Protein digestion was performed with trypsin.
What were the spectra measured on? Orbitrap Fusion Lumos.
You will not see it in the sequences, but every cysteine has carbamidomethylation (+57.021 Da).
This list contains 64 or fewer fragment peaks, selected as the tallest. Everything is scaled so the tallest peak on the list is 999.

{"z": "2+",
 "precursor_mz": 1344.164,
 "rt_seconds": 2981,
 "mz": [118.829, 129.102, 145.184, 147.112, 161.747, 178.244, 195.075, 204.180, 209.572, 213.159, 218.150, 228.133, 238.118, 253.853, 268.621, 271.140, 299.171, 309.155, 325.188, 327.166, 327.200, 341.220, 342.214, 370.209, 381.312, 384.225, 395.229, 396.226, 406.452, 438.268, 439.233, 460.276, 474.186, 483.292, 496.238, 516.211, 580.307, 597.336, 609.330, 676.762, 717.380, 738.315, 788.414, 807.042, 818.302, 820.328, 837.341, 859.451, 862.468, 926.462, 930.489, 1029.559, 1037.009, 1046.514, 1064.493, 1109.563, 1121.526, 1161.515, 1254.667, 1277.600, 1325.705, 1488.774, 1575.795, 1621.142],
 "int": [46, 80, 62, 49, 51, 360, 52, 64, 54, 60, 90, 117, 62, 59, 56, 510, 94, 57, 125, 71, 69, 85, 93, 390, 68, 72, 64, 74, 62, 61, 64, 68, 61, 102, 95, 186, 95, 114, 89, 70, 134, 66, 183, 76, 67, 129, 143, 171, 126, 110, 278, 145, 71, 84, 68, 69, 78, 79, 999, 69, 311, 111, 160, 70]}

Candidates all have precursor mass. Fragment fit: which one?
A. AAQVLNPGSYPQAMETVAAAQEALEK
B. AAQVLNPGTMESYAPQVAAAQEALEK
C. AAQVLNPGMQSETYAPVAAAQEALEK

Option B, AAQVLNPGTMESYAPQVAAAQEALEK. b and y ions matched to peaks: 11 for A, 15 for B and 11 for C.

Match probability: 99%
Explained peaks: 129.102 is y1-18, 147.112 is y1, 213.159 is int. VL, 228.133 is int. QV, 271.140 is b3, 299.171 is int. AQV, 325.188 is int. LNP, 327.200 is int. VLN, 341.220 is int. QVL, 342.214 is a4, 370.209 is b4, 396.226 is int. APQV, 460.276 is y4, 483.292 is b5, 516.211 is int. PGTME, 580.307 is b6-17, 597.336 is b6, 717.380 is y6, 788.414 is y7, 859.451 is y8, 930.489 is y9, 1029.559 is y10, 1037.009 is y20-18^2, 1254.667 is y12, 1325.705 is y13, 1488.774 is y14, 1575.795 is y15